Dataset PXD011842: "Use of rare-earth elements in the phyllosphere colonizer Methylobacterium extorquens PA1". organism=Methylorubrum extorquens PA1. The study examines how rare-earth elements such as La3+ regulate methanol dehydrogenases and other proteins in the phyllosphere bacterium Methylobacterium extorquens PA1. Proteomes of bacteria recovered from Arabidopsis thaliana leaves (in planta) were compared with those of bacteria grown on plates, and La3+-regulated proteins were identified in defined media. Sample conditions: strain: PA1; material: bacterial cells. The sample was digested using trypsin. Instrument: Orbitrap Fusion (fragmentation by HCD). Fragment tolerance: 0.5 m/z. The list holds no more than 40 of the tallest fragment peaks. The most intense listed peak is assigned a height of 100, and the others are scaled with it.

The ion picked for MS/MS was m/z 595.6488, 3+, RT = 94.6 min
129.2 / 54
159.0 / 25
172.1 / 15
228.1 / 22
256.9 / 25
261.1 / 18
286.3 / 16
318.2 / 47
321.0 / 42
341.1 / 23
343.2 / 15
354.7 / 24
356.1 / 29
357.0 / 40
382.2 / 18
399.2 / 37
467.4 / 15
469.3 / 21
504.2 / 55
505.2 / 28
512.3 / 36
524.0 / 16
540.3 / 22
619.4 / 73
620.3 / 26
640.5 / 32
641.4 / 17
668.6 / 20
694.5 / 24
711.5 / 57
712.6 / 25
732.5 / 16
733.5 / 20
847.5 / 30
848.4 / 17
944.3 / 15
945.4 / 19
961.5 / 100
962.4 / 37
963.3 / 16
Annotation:
  261.1 y2
  318.2 y3
  504.2 y4
  619.4 y5
  732.5 y6
  847.5 y7
  961.5 y8
  172.1 b1
  286.3 b2
  399.2 b3
  512.3 b4
  256.9 b4++
  640.5 b5
  321.0 b5++
  711.5 b6
  129.2 y1-H2O
  382.2 b3-NH3
  620.3 y5 isotope
  712.6 b6 isotope
  848.4 y7 isotope
  962.4 y8 isotope
Peptide candidates:
- (+43.01)-KNIIQALNDLDWGNK (85%)
- something else (15%)
PTMs: carbamylation on the N-terminus
Elemental formula: C78H125N23O25
Error: +1.6 ppm
Matched intensity: 65%
Bond coverage: 13 of 14
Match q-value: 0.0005
Neutral mass: 1783.925 Da
Residues whose order the peaks leave open: N14-K15